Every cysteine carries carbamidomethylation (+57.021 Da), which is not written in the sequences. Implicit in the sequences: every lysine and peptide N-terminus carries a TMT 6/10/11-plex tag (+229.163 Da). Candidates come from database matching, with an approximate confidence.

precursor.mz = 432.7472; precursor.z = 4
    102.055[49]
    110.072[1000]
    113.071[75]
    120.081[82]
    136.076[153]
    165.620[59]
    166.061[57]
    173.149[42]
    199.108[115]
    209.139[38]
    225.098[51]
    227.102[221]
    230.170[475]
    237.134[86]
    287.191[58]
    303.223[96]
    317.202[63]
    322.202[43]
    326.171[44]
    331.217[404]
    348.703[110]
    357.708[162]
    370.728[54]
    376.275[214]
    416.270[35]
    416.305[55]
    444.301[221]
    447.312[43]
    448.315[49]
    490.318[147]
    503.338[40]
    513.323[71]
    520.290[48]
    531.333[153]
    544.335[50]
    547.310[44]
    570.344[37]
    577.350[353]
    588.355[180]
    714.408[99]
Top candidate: TLSGTPEVHSNK 99%
PTMs: only the fixed ones; Formula: C69[13C]8H128N18[15N]2O24; Intensity explained: 83%; Backbone bonds with an ion: 9 of 11; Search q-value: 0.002; Protein match: Collagen alpha-3(VI) chain (COL6A3, P12111); Order not fixed by the main ion series: P6-V8
Assignments: E immonium (102.06), H immonium (110.07), internal TP (199.11), internal VH-CO (209.14), internal HS (225.10), internal PE (227.10), tag ion (230.17), internal VH (237.13), a1 (303.22), internal PEV (326.17), b1 (331.22), y4-H2O++ (348.70), y4++ (357.71), y1 (376.28), a2 (416.31), b2 (444.30), y2 (490.32), a3 (503.34), b3-H2O (513.32), y7++ (520.29), b3 (531.33), b4-H2O (570.34), y3 (577.35), b4 (588.36), y4 (714.41)

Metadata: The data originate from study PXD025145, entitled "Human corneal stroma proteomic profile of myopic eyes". Source species: Homo sapiens. Cross-sectional case-control study comparing the corneal stroma proteome of eyes with low versus high myopia, using lenticules removed during small incision lenticule extraction surgery. Nine eyes per group were pooled into three mixtures per group, labelled with TMT and analysed together in one multiplex split into fractions; key proteins were validated by PRM. Experimental condition: run type: fraction series; material: corneal stroma tissue (surgical lenticule); clinical group: myopia; tmt channels: low myopia (3 pools) and high myopia (3 pools); fraction: fraction 8. Proteins were digested with trypsin. Instrument = Q Exactive; fragmentation = HCD.